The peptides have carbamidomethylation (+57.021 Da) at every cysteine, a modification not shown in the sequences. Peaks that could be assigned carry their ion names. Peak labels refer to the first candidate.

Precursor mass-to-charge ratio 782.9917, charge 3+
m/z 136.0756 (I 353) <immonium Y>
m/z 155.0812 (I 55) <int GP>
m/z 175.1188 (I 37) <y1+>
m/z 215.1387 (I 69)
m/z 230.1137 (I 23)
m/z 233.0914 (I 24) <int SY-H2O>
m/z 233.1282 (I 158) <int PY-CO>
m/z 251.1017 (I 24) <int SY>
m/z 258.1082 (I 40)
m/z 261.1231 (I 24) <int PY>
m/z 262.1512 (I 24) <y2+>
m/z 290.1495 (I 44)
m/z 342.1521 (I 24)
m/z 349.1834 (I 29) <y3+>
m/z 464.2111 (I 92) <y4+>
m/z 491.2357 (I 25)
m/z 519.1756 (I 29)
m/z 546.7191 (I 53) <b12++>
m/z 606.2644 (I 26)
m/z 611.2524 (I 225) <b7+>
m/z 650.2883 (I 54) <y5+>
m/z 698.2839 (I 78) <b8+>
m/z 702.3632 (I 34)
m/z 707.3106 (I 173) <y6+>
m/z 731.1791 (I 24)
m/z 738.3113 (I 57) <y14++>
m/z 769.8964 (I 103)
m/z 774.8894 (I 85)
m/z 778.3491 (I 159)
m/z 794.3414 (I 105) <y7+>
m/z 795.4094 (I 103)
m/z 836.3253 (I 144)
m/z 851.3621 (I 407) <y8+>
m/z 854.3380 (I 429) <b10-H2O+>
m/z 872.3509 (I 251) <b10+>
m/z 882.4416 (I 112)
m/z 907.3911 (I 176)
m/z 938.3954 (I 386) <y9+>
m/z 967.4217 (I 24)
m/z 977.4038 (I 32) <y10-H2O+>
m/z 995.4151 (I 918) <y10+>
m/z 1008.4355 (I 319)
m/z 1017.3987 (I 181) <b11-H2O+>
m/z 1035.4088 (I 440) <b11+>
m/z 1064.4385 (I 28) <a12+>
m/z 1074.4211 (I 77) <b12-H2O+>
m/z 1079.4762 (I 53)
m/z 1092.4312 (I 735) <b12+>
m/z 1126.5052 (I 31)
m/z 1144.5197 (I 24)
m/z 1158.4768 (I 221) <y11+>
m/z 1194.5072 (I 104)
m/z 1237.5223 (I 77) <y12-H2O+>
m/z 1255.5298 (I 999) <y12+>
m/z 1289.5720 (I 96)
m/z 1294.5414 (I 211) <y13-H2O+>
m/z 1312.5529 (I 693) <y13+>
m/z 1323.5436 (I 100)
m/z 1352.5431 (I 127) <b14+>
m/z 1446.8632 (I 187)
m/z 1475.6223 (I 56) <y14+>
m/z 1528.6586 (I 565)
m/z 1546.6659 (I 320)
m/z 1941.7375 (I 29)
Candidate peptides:
- HGSGSGQSSSYGPYGSGSGWS[+27.9949]SSR (confidence 0.80)
- HGSGSGQSSSYGPYGSGSGWSS[+27.9949]SR (confidence 0.05)
- something else (confidence 0.15)
From protein: Hornerin (HRNR, Q86YZ3); Protein's organism: Homo sapiens; Measured neutral mass: 2345.953 Da

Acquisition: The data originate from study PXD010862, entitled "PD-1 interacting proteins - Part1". Species of origin: Mus musculus. Sample details: material: CD4+ effector T cells; extract: Strep-Tactin affinity purification of PD-1 complexes. Digestion of the proteins employed trypsin. Acquisition was done on Orbitrap Fusion Lumos. The peak lists were processed by MaxQuant, which moves fragments of known charge to their 1+ m/z.